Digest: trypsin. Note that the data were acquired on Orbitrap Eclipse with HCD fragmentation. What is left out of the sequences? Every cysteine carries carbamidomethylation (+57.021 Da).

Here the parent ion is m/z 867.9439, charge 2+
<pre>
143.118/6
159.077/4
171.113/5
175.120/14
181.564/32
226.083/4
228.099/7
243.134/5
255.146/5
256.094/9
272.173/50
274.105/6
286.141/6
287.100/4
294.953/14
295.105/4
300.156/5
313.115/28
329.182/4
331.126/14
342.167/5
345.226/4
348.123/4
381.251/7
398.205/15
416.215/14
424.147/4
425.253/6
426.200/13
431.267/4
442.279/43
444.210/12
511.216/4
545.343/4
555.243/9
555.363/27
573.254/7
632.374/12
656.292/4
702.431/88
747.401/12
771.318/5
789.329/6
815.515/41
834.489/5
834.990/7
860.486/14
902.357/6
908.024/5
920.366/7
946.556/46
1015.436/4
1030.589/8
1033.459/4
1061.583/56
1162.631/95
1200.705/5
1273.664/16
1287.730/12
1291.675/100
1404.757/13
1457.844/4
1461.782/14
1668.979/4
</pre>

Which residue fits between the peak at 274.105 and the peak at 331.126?
That is a gap of 57.021, so it matches glycine (G) (residue mass 57.021).

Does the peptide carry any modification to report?
Yes, this peptide carries acetylation on K13.

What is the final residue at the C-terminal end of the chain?
Arginine, written R.

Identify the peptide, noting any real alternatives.
DGTGLETDMIFLK(ac)PR
P(correct): 99%
Other contenders: none in contention

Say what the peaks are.
| m/z | ion |
|---|---|
| 143.118 | K(ac) immonium |
| 159.077 | int GT |
| 171.113 | int GL |
| 175.120 | y1 |
| 243.134 | int LE |
| 255.146 | y2-NH3 |
| 256.094 | b3-H2O |
| 272.173 | y2 |
| 274.105 | b3 |
| 300.156 | int GLE |
| 313.115 | b4-H2O |
| 329.182 | int GTGL |
| 331.126 | b4 |
| 348.123 | int TDM |
| 381.251 | int LK(ac)P |
| 416.215 | a5 |
| 425.253 | y3-NH3 |
| 426.200 | b5-H2O |
| 431.267 | int FLK(ac) |
| 442.279 | y3 |
| 444.210 | b5 |
| 555.243 | b6-H2O |
| 555.363 | y4 |
| 573.254 | b6 |
| 656.292 | b7-H2O |
| 702.431 | y5 |
| 771.318 | b8-H2O |
| 789.329 | b8 |
| 815.515 | y6 |
| 902.357 | b9-H2O |
| 920.366 | b9 |
| 946.556 | y7 |
| 1015.436 | b10-H2O |
| 1033.459 | b10 |
| 1061.583 | y8 |
| 1162.631 | y9 |
| 1273.664 | y10-H2O |
| 1291.675 | y10 |
| 1404.757 | y11 |
| 1461.782 | y12 |